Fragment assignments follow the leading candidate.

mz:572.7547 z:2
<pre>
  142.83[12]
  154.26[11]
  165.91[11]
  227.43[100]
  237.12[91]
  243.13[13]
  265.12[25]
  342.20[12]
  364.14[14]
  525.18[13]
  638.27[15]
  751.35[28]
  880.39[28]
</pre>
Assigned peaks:
- 525.18: y4
- 638.27: y5
- 751.35: y6
- 880.39: y7
- 265.12: b2
- 237.12: a2
- 243.13: internal EL
Peptide candidates:
1) TYELLNC(+45.99)DK (confidence 99%)
Modified residues: methylthio (MMTS) blocking on C7
Monoisotopic mass: 1143.4940 Da
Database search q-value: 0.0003
Taxon: Homo sapiens
Precursor neutral mass: 1143.495 Da
Order not shown by the fragments: T1-Y2, N6-K9

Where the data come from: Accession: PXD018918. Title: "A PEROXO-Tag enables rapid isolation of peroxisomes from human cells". The biological material was derived from Homo sapiens. Experimental condition: strain: HEK293T; material: whole-cell lysate; extract: none (whole-cell digest); pool: Control-PEROXO and HA-PEROXO cells combined, high pH fractionated. Digestion protease: trypsin. Data were collected on Q Exactive HF-X.